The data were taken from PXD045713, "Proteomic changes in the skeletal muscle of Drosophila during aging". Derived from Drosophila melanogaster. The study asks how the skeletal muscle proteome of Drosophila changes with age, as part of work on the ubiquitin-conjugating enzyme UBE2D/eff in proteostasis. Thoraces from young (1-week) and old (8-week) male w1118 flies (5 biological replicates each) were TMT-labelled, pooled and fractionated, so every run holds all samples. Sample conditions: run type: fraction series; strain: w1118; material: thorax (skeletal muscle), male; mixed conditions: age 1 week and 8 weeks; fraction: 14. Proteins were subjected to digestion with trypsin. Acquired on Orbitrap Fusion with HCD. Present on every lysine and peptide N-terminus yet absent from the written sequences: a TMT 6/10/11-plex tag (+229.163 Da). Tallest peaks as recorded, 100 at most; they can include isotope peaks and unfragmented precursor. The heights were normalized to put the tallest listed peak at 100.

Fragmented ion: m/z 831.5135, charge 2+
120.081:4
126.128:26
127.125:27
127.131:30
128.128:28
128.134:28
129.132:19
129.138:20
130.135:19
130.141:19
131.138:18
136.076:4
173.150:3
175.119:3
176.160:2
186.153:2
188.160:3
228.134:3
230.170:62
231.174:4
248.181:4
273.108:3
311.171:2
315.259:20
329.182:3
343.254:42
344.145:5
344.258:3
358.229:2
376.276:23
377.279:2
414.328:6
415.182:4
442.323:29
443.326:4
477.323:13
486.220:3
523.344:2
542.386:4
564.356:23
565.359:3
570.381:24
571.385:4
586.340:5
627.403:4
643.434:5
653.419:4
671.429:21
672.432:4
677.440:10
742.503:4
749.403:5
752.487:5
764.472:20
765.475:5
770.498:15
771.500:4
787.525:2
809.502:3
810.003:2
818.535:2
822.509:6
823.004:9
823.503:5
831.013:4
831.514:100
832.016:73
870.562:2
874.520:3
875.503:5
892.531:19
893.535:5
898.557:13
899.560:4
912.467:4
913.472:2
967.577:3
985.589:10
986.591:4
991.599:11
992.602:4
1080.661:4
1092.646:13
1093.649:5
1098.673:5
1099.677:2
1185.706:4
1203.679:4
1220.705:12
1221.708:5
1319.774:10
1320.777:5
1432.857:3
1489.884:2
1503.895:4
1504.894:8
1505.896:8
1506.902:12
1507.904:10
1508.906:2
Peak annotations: 376.276 [y1 +K], 477.323 [y2 +T], 564.356 [y3 +S], 677.440 [y4 +L], 764.472 [y5 +S], 892.531 [y6 +Q], 991.599 [y7 +V], 1092.646 [y8 +T], 1220.705 [y9 +Q], 1319.774 [y10 +V], 343.254 [b1 +L], 442.323 [b2 +V], 570.381 [b3 +Q], 671.429 [b4 +T], 770.498 [b5 +V], 898.557 [b6 +Q], 985.589 [b7 +S], 1098.673 [b8 +L], 1185.706 [b9 +S], 874.520 [y6-H2O], 875.503 [y6-NH3], 1203.679 [y9-NH3], 653.419 [b4-H2O], 752.487 [b5-H2O], 967.577 [b7-H2O], 1080.661 [b8-H2O], 315.259 [a1], 414.328 [a2], 542.386 [a3], 643.434 [a4], 742.503 [a5], 870.562 [a6], 822.509 [p-H2O²⁺], 823.004 [p-NH3²⁺], 831.514 [p²⁺], 228.134 [int(VQ)], 311.171 [int(VQT-H2O)], 329.182 [int(VQT)], 230.170 [whole tag], 126.128 [reporter], 127.125 [reporter], 127.131 [reporter], 128.128 [reporter], 128.134 [reporter], 129.132 [reporter], 129.138 [reporter], 130.135 [reporter], 130.141 [reporter], 131.138 [reporter], 231.174 [whole tag M+1], 344.258 [b1 M+1], 377.279 [y1 M+1], 443.326 [b2 M+1], 565.359 [y3 M+1], 571.385 [b3 M+1], 672.432 [b4 M+1], 765.475 [y5 M+1], 771.500 [b5 M+1], 823.503 [p-NH3²⁺ M+1], 832.016 [p²⁺ M+1], 893.535 [y6 M+1], 899.560 [b6 M+1], 986.591 [b7 M+1], 992.602 [y7 M+1], 1093.649 [y8 M+1], 1099.677 [b8 M+1], 1221.708 [y9 M+1], 1320.777 [y10 M+1]
Best candidate: LVQTVQSLSTK [very strong, 99%]
Modifications: only the fixed ones
Elemental formula: C68[13C]8H134N16[15N]2O22
Intensity explained: 88%
Cleavages seen: 10 of 10
Species: Drosophila melanogaster
Order not shown by the fragments: none